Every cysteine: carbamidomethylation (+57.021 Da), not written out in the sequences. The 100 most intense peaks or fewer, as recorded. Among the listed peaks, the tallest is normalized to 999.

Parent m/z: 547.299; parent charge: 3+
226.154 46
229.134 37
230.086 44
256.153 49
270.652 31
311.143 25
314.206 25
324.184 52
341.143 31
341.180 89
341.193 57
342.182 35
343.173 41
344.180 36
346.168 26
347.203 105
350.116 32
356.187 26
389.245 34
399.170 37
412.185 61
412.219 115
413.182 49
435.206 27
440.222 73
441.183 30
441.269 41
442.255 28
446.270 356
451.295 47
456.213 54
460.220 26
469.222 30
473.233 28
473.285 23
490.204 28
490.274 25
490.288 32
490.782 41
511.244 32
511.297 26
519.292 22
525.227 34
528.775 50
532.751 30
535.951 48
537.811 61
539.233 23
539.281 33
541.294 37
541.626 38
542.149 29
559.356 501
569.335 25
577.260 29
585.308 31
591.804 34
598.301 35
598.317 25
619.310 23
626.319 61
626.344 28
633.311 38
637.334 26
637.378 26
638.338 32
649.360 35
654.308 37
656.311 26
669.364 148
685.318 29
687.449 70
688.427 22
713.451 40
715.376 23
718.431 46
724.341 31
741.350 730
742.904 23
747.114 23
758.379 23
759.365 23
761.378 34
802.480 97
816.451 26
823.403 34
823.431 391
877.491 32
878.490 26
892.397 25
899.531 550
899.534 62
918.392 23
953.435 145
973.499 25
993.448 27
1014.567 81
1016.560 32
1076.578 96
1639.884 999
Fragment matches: 229.134 = y2-17, 314.206 = int(IVT), 341.180 = int(PDK), 342.182 = int(PDK) iso1, 343.173 = b3, 347.203 = y3, 440.222 = b4, 441.269 = y8-18^2, 446.270 = y4, 532.751 = b10-17^2, 541.294 = precursor-18^3, 541.626 = precursor-18^3 iso1, 559.356 = y5, 626.319 = b6, 638.338 = b12-18^2, 649.360 = y12^2, 687.449 = y6, 741.350 = b7, 802.480 = y7, 899.531 = y8, 953.435 = b9, 1014.567 = y9, 1639.884 = precursor
Proposed sequence: RGEPVSDPDKIVTAR
Probability: 99%
Lower-ranked matches: none in contention
Mods: none; Chemical formula: C69H118N22O24; Intensity explained: 57%; Backbone bonds with an ion: 9 of 14; Source protein: Peptidyl-prolyl cis-trans isomerase (BruAb1_1099, Q57D44); Residues: 149-163; Protein's organism: Brucella abortus; Residues whose order the peaks leave open: R1-E3, V5-S6, T13-R15

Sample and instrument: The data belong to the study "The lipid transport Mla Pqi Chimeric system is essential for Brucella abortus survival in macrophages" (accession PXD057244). The sample was obtained from Brucella abortus. Digestion was done with trypsin. Recorded on timsTOF Pro.